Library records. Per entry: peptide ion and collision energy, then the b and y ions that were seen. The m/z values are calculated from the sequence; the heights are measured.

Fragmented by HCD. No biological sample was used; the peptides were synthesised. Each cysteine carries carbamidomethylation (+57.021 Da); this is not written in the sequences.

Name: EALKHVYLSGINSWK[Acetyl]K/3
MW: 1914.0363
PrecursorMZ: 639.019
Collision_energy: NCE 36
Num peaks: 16
147.113 21 y1
201.087 25 b2
317.218 100 y2
421.232 5 b7++
503.298 32 y3
579.325 21 b5
590.330 54 y4
678.393 45 b6
704.373 78 y5
817.457 8 y6
841.457 25 b7
874.478 35 y7
961.510 77 y8
1074.594 21 y9
1098.594 6 b10
1237.658 7 y10

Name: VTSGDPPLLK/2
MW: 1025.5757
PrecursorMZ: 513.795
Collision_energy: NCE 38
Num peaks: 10
147.113 4 y1
201.123 9 b2
260.197 5 y2
284.197 2 y5++
373.281 2 y3
470.334 15 y4
567.386 100 y5
739.435 2 y7
826.467 6 y8
927.515 2 y9

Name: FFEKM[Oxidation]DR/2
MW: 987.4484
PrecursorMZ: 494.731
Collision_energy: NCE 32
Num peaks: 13
175.119 32 y1
283.142 8 y4++
290.146 8 y2
295.144 45 b2
347.663 15 y5++
421.197 100 y6++
424.187 7 b3
437.181 22 y3
552.282 2 b4
565.276 50 y4
694.319 99 y5
814.344 3 b6
841.387 22 y6

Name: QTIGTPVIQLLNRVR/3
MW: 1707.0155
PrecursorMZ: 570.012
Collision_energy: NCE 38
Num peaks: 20
175.119 20 y1
230.114 7 b2
274.187 3 y2
385.753 1 y6++
430.288 1 y3
449.783 5 y7++
506.325 18 y8++
544.331 3 y4
555.859 11 y9++
604.385 100 y10++
654.909 10 y11++
657.415 5 y5
683.420 73 y12++
739.962 47 y13++
770.500 4 y6
790.486 10 y14++
898.558 7 y7
1011.642 4 y8
1110.711 1 y9
1207.763 2 y10

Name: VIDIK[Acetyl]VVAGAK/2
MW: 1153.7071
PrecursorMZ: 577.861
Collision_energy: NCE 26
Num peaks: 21
147.113 4 y1
213.160 25 b2
218.150 1 y2
275.171 7 y3
328.187 22 b3
346.208 9 y4
357.729 4 y7++
414.271 7 y8++
441.271 3 b4
445.277 9 y5
471.785 10 y9++
528.327 10 y10++
544.345 17 y6
611.376 4 b5
710.445 3 b6
714.451 34 y7
809.513 2 b7
827.535 16 y8
880.550 1 b8
942.562 100 y9
1055.646 5 y10

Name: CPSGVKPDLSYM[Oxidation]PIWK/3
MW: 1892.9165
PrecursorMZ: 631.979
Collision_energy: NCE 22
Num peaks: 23
147.113 16 y1
258.091 26 b2
333.192 16 y2
345.123 21 b3
421.197 26 b8++
427.217 11 y6++
470.733 5 y7++
477.739 21 b9++
501.213 16 b5
521.255 11 b10++
543.329 37 y4
602.787 5 b11++
633.315 37 y10++
690.364 32 y5
697.363 16 y11++
775.408 26 y13++
781.373 11 b14++
818.924 100 y14++
841.387 5 b8
853.428 32 y6
867.450 32 y15++
940.460 42 y7
1053.544 16 y8

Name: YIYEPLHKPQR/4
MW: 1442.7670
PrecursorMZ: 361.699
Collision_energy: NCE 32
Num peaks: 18
175.119 22 y1
200.619 3 y3++
222.466 1 y5+++
264.666 4 y4++
277.155 11 b2
292.512 7 y7+++
303.178 5 y2
333.196 69 y5++
389.738 17 y6++
400.230 100 y3
438.264 47 y7++
440.218 2 b3
502.785 3 y8++
528.325 53 y4
584.317 5 y9++
665.384 36 y5
778.468 9 y6
875.521 11 y7

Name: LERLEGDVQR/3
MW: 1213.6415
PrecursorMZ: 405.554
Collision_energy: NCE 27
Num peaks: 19
175.119 6 y1
200.121 1 b3++
201.627 2 y3++
243.134 3 b2
303.178 17 y2
321.184 3 b5++
399.235 7 b3
402.246 20 y3
407.209 3 b7++
486.765 28 y8++
512.319 3 b4
517.273 6 y4
551.286 100 y9++
574.294 17 y5
641.362 3 b5
698.383 2 b6
703.337 2 y6
813.410 7 b7
816.421 1 y7

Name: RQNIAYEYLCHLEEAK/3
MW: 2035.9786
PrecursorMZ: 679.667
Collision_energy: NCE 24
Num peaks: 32
147.113 19 y1
218.150 54 y2
256.651 3 b4++
292.169 3 b5++
347.193 8 y3
363.693 9 y6++
373.701 2 b6++
438.222 9 b7++
443.708 19 y7++
476.235 13 y4
500.250 17 y8++
512.294 9 b4
519.754 13 b8++
576.296 4 b9++
581.782 24 y9++
583.331 27 b5
589.319 14 y5
646.303 7 y10++
724.841 20 b11++
726.378 24 y6
746.394 48 b6
781.383 14 b12++
845.904 31 b13++
875.437 55 b7
886.409 51 y7
910.425 100 b14++
945.944 36 b15++
999.493 19 y8
1038.500 32 b8
1151.584 11 b9
1162.556 12 y9
1311.615 9 b10

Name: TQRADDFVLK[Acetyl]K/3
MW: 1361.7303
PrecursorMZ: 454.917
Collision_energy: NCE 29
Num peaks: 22
147.113 12 y1
193.611 2 b3++
215.655 4 y3++
230.114 4 b2
265.189 5 y4++
286.643 3 b5++
317.218 53 y2
338.723 2 y5++
344.156 15 b6++
386.215 3 b3
417.691 3 b7++
430.302 100 y3
457.252 2 b4
529.371 50 y4
567.319 15 y9++
572.279 10 b5
631.349 15 y10++
676.439 9 y5
687.306 86 b6
791.466 3 y6
834.374 54 b7
933.442 5 b8

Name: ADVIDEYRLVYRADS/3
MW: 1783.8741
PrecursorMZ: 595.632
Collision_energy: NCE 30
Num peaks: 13
187.071 14 b2
286.140 16 b3
399.224 1 b4
571.801 13 y9++
611.278 4 y5
636.323 18 y10++
693.836 87 y11++
710.347 1 y6
747.391 4 b12++
750.378 100 y12++
799.912 51 y13++
823.431 2 y7
857.426 19 y14++

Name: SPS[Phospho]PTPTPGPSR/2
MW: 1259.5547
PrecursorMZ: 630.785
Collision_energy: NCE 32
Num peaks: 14
175.119 4 y1
185.092 5 b2
352.090 16 b3
356.193 17 y7++
359.204 2 y3
406.717 3 y8++
416.225 3 y4
455.243 17 y9++
513.278 47 y5
550.191 2 b5
614.326 6 y6
711.378 89 y7
812.426 13 y8
909.479 100 y9

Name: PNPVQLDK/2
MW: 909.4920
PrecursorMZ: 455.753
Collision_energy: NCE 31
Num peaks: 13
147.113 6 y1
212.103 59 b2
262.140 6 y2
309.156 1 b3
350.205 11 y6++
375.224 7 y3
407.227 2 y7++
408.224 2 b4
503.282 13 y4
536.283 2 b5
602.351 8 y5
699.404 100 y6
813.446 20 y7